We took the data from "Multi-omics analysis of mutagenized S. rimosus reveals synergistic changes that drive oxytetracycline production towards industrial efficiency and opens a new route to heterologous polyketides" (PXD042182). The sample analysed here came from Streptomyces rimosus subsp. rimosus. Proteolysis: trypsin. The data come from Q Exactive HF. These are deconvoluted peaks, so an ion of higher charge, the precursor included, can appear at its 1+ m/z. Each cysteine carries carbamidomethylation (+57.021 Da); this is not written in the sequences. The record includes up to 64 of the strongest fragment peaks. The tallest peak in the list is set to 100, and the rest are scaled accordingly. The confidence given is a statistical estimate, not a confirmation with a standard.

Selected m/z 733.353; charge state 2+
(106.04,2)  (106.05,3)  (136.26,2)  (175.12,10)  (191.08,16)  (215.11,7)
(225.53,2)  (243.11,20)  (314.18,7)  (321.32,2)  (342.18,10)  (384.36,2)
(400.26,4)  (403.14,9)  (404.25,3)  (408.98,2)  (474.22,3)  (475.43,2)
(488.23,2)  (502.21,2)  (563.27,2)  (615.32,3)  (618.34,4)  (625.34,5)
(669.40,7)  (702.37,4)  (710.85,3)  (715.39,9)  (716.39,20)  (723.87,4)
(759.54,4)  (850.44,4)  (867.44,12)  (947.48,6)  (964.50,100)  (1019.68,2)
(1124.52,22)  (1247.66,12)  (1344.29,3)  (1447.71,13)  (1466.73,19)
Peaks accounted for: 175.12: y1 | 867.44: y8 | 964.50: y9 | 1124.52: y10 | 243.11: b4 | 342.18: b5 | 502.21: b6 | 947.48: y9-NH3 | 215.11: a4 | 314.18: a5 | 474.22: a6
Plausible peptides:
  GGGAVCPPTAQHASR | good, 90%
PTMs: only the fixed ones; Calculated mass: 1464.6892 Da; Bond coverage: 5 of 14; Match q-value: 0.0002; Protein match: NADH dehydrogenase-like protein (SRIMR7_36170, A0ABY3ZDP1); Observed mass: 1464.691 Da